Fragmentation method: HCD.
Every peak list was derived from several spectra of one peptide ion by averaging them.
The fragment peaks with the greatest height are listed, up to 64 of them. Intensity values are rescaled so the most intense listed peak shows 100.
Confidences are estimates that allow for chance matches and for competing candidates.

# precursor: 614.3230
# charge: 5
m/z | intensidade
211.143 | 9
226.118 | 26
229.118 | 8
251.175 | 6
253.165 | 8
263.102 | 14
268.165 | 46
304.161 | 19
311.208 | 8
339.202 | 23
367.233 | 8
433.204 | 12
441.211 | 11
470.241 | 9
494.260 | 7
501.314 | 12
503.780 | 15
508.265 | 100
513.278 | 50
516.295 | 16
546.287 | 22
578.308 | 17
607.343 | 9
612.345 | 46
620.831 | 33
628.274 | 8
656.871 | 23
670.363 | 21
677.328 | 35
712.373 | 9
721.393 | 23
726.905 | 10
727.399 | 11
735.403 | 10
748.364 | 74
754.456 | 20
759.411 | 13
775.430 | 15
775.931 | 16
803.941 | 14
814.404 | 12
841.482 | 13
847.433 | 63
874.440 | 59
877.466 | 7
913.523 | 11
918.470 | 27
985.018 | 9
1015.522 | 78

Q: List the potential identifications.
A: IRAGDVFDPQTNFGPLVSFPHRDNVLR (0.99)

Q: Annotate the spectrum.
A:
* 253.165 = b2-NH3
* 268.165 = internal GPL
* 367.233 = internal GPLV
* 441.211 = internal PQTN
* 501.314 = y4
* 503.780 = y8²⁺
* 513.278 = b5
* 612.345 = b6
* 620.831 = y10²⁺
* 670.363 = y11²⁺
* 726.905 = y12²⁺
* 727.399 = y12²⁺+i
* 759.411 = b7
* 775.430 = y13²⁺
* 775.931 = y13²⁺+i
* 803.941 = y14²⁺
* 874.440 = b8
* 985.018 = y17²⁺

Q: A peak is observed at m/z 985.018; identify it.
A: At m/z 985.018 the ion is y17²⁺, which denotes the last 17 residues (TNFGPLVSFPHRDNVLR), charge 2+.

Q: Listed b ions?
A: b5, b6, b7 and b8.

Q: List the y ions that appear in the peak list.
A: y4, y8, y10, y11, y12, y13, y14 and y17.